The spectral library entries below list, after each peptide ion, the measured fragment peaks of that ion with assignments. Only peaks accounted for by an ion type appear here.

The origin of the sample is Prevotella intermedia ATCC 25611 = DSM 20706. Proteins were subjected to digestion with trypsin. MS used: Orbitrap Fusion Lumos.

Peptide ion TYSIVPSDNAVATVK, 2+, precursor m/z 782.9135
[129.102, 4] <y1-H2O>
[136.075, 6] <Imm-Y>
[147.113, 3] <y1>
[173.128, 8] <int. SI-CO>
[201.123, 13] <int. SI>
[237.123, 33] <a2>
[251.102, 2] <int. YS>
[265.118, 24] <b2>
[300.192, 3] <int. SIV>
[334.139, 45] <b3-H2O>
[346.176, 7] <int. YSI-H2O>
[347.229, 3] <y3>
[352.150, 22] <b3>
[364.185, 2] <int. YSI>
[414.161, 3] <int. PSDN>
[418.265, 11] <y4>
[437.239, 6] <a4>
[447.223, 26] <b4-H2O>
[465.235, 6] <b4>
[485.198, 9] <int. PSDNA>
[501.266, 10] <y10++>
[517.333, 4] <y5>
[536.305, 3] <a5>
[546.290, 4] <b5-H2O>
[564.302, 3] <b5>
[584.266, 8] <int. PSDNAV>
[702.414, 5] <y7>
[817.439, 2] <y8>
[904.472, 4] <y9>
[983.514, 4] <y10-H2O>
[1001.524, 100] <y10>
[1100.591, 13] <y11>
[1101.595, 17] <y11 isotope>
[1213.675, 4] <y12>
[1300.703, 8] <y13>
Certainty: confident, 99%